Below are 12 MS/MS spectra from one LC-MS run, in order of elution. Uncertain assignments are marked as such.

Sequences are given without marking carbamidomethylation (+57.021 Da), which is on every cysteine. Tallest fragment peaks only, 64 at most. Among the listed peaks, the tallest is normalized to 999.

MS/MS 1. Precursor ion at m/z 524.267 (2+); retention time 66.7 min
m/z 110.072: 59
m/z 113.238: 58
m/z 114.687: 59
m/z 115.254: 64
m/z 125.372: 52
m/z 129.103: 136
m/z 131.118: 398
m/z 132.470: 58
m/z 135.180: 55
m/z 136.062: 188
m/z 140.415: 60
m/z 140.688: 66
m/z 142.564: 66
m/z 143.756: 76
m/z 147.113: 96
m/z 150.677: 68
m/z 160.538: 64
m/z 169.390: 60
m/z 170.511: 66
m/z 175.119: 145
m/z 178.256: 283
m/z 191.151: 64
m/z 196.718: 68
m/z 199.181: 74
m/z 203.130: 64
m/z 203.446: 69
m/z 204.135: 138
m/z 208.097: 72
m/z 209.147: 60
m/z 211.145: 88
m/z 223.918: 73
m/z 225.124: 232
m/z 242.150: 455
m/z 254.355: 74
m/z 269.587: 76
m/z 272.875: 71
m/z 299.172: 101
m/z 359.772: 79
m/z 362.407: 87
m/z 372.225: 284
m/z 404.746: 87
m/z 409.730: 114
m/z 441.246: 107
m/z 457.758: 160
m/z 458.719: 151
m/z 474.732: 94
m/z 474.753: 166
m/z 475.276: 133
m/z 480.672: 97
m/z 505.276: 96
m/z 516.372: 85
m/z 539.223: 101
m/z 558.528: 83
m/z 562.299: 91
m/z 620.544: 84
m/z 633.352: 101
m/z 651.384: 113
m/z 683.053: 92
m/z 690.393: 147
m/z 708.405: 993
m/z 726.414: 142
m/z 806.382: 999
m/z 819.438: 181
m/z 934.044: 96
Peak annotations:
y1: 147.113
y2: 204.135
y4: 372.225
y5: 539.223
y8: 806.382
b2: 242.150
b3: 299.172
y1-H2O: 129.103
y5-H3PO4: 441.246
y7-H3PO4: 651.384
y8-H3PO4: 708.405
y9-H2O²⁺: 458.719
b2-NH3: 225.124
parent-H3PO4²⁺: 475.276
internal PL: 211.145
Top hit: LQGPLS[+79.9663]PAGK (95%)
Elemental formula: C43H75N12O16P | Calculated monoisotopic mass: 1046.5162 Da | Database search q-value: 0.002 | Organism: Mus musculus | Stretches of unproven order: L1-Q2, P4-L5, P7-A8

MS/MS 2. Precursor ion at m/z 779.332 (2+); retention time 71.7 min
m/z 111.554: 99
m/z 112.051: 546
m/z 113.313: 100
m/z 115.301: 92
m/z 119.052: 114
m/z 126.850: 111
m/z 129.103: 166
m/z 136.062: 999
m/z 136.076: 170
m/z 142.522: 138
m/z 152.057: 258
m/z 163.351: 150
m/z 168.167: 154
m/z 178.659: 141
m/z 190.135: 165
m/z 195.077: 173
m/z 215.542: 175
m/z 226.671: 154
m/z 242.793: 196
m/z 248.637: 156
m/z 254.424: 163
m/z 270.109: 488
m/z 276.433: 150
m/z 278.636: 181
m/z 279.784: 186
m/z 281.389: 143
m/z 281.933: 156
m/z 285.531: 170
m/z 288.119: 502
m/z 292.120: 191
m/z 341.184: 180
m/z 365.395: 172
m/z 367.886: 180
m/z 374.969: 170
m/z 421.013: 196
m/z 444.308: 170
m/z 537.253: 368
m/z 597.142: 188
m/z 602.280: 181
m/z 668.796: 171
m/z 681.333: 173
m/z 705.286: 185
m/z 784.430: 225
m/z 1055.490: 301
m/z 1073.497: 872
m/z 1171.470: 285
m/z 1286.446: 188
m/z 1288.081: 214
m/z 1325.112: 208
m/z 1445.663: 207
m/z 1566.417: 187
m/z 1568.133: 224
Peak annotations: -
Top hit: unassigned

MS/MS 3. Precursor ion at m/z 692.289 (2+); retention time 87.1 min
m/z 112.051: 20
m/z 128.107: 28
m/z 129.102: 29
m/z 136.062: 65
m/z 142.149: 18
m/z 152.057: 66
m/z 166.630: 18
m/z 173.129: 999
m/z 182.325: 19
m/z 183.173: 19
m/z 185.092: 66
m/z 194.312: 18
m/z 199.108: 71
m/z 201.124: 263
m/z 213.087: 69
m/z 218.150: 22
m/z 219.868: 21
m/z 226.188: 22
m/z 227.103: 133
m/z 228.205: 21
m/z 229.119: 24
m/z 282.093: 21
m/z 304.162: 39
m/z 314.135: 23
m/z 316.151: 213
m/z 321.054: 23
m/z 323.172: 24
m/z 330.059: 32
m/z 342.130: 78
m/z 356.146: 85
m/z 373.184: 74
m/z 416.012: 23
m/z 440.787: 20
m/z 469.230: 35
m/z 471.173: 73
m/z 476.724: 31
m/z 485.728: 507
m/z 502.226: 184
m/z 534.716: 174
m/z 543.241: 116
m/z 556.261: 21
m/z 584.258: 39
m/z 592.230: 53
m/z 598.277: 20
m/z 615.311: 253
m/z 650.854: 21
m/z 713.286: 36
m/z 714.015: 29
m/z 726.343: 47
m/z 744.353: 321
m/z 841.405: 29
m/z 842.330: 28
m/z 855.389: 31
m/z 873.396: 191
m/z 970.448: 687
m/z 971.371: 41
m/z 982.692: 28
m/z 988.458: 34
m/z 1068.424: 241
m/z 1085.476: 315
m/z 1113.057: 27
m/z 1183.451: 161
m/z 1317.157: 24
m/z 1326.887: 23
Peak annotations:
y2: 304.162
y9: 1183.451
y9²⁺: 592.230
b2: 201.124
b5: 556.261
y3-H3PO4: 373.184
y4-H3PO4: 502.226
y9-H3PO4: 1085.476
y9-H3PO4²⁺: 543.241
a2: 173.129
internal EPE: 356.146
internal IEPE: 469.230
internal PEEVE: 584.258
Top hit: SIEPEEVES[+79.9663]RE (65%) or another sequence or form (35%)

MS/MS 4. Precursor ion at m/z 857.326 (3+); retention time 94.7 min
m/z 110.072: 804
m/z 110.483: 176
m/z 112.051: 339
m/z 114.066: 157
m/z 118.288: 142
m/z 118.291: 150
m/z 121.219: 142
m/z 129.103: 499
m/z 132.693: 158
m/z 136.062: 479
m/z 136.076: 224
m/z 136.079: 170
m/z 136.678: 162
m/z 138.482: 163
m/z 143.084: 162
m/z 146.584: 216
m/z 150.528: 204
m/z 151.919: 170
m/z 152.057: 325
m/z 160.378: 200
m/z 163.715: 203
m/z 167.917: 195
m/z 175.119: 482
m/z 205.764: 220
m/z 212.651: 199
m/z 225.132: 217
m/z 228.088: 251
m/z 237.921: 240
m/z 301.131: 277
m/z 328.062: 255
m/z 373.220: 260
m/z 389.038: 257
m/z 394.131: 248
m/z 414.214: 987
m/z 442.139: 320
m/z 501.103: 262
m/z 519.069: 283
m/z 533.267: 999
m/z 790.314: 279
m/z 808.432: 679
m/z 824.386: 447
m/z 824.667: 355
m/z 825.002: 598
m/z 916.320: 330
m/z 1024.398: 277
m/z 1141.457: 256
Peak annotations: -
Top hit: unidentified

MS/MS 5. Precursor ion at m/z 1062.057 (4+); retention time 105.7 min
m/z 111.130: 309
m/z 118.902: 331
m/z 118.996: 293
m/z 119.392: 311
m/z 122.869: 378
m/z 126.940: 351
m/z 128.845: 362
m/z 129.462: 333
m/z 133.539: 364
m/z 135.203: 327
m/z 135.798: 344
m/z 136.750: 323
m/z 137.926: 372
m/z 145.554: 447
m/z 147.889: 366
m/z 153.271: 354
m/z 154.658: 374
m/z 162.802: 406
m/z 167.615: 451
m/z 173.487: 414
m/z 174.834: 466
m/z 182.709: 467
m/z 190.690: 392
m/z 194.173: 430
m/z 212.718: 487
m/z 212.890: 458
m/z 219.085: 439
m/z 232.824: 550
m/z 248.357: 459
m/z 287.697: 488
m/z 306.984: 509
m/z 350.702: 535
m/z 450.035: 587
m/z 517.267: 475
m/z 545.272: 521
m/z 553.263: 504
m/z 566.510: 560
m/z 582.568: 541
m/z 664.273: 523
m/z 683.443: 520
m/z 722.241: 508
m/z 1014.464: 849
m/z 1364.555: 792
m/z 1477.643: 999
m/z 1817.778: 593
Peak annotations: -
Top hit: unidentified

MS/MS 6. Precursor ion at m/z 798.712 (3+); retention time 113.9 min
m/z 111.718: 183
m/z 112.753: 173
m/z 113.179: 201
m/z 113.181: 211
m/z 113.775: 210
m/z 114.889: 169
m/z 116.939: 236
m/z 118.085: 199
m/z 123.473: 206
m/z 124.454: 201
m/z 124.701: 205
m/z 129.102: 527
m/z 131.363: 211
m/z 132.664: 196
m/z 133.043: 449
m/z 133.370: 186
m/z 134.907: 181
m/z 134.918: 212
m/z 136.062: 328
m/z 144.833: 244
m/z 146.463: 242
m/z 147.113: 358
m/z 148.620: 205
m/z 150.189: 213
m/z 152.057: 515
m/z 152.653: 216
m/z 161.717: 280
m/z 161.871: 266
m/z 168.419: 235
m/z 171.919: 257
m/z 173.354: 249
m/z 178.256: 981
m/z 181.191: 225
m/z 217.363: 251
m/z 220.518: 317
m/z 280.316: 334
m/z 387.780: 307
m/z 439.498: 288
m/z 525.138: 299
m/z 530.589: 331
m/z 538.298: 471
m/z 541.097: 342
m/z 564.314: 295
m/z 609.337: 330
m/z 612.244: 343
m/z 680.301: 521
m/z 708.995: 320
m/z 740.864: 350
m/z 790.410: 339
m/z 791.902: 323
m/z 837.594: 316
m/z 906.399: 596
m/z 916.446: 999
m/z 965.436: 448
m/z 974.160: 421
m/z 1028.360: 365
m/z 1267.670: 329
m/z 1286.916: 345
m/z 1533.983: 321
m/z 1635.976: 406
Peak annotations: -
Top hit: unknown

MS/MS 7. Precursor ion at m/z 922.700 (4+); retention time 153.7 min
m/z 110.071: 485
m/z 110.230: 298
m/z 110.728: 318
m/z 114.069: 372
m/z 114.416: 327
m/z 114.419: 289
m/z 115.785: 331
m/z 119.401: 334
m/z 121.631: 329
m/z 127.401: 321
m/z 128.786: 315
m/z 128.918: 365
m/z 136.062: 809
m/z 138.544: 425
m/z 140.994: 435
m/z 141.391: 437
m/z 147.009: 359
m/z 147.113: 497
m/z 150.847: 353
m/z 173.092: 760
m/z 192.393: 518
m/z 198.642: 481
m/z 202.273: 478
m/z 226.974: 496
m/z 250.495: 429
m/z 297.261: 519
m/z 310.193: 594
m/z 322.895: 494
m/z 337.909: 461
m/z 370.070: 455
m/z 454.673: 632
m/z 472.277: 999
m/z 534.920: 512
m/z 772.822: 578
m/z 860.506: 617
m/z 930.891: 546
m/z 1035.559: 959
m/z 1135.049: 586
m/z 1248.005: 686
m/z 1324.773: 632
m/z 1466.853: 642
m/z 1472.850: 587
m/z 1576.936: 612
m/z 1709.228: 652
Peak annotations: -
Top hit: no peptide assigned

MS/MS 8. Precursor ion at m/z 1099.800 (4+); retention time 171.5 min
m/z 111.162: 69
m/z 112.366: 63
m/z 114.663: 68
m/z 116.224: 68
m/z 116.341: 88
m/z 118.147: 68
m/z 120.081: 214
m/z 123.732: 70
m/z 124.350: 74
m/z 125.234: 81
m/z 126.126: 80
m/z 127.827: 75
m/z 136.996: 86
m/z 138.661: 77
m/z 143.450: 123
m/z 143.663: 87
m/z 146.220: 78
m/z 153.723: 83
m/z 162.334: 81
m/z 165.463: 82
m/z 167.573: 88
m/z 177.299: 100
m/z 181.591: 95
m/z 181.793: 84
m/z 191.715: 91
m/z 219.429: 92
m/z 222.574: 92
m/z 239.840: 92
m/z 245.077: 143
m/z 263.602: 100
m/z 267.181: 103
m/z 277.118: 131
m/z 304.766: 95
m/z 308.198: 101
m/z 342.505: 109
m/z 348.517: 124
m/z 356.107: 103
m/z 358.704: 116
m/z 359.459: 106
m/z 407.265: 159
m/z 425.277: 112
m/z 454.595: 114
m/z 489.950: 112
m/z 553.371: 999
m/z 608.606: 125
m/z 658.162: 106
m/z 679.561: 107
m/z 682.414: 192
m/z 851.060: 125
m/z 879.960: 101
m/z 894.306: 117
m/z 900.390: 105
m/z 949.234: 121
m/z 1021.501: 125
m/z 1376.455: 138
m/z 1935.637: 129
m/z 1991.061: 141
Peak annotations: -
Top hit: none found

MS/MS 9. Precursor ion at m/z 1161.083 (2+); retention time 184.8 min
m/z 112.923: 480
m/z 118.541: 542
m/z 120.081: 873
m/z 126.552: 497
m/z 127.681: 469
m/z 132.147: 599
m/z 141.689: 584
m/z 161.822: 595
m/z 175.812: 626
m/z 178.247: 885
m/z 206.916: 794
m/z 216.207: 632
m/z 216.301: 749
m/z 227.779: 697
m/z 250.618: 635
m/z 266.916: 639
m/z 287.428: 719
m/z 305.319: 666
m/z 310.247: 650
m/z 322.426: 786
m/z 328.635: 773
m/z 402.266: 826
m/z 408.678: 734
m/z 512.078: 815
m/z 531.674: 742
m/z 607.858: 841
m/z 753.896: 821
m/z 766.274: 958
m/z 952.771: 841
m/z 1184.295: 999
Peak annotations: -
Top hit: unknown

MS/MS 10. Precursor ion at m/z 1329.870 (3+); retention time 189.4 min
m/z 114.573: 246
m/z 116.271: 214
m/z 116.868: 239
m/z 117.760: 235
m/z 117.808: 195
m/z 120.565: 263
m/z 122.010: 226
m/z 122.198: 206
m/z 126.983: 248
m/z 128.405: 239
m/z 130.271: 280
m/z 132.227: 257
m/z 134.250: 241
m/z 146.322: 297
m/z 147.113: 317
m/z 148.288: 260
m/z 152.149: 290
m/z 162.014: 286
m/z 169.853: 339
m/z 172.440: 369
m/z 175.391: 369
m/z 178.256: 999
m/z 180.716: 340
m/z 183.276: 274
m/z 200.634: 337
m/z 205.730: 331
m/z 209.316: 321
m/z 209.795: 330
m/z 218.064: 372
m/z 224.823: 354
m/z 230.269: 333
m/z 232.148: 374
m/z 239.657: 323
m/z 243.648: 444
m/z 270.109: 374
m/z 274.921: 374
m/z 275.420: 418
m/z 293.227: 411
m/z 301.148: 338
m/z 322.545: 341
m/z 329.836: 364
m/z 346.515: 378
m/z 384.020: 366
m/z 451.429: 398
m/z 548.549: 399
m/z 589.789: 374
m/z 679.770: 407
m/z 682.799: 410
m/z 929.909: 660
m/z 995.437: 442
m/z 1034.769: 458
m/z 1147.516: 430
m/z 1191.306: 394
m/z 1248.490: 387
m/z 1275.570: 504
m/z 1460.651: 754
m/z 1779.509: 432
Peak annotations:
y1: 147.113
y10: 1147.516
y12: 1275.570
y15: 1460.651
y18²⁺: 929.909
Top hit: IDFS[+79.9663]QGSGSEEEEAAGPDGDAPDWGGAGADQDDEEGLVK (20%) or IDFSQGS[+79.9663]GSEEEEAAGPDGDAPDWGGAGADQDDEEGLVK (20%) or IDFSQGSGS[+79.9663]EEEEAAGPDGDAPDWGGAGADQDDEEGLVK (15%) or another sequence or form (45%)
Too few site-determining ions to place the modification firmly.

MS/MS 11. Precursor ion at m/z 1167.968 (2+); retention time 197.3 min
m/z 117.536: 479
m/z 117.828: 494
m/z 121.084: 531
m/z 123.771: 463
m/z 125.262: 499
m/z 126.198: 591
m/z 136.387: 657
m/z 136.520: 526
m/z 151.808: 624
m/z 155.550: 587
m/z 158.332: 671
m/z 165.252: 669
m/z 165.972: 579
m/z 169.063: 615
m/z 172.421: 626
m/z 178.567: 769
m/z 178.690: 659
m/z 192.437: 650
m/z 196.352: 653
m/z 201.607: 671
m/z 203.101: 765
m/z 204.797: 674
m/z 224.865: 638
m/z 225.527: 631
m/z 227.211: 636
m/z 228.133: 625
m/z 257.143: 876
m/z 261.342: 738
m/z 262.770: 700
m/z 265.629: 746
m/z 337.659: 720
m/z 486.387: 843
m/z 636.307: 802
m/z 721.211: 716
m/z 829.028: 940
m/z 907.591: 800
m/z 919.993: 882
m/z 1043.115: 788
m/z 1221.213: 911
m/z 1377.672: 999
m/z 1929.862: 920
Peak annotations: -
Top hit: no peptide assigned

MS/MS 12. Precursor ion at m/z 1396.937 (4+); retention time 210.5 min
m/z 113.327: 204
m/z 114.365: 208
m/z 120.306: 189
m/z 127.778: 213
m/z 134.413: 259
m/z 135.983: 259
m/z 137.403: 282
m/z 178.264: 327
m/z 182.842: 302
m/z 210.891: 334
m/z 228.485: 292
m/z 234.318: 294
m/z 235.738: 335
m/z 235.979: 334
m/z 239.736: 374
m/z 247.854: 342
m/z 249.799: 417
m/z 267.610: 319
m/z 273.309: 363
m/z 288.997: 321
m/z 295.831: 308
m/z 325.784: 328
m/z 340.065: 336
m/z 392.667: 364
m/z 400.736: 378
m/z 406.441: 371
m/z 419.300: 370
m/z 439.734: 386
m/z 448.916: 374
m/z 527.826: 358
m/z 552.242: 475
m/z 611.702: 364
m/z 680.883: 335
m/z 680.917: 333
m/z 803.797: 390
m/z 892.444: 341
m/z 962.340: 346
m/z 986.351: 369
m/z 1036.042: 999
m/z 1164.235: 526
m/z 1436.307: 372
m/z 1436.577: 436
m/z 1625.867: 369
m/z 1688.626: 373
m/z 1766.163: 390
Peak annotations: -
Top hit: not identified

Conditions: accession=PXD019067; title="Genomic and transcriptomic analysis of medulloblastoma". Species: Mus musculus. Primary cerebellar neural progenitor cells, trypsin digestion, phosphopeptide analysis; nano-LC (EASY-nLC 1200, PepMap C18, 260 min gradient) on Orbitrap Fusion Lumos, data-dependent HCD MS/MS, label-free; PEAKS Studio 8.5. Sample details: material: cerebellar neural progenitor cells (primary culture); extract: phosphopeptides. Proteins were cut into peptides with trypsin.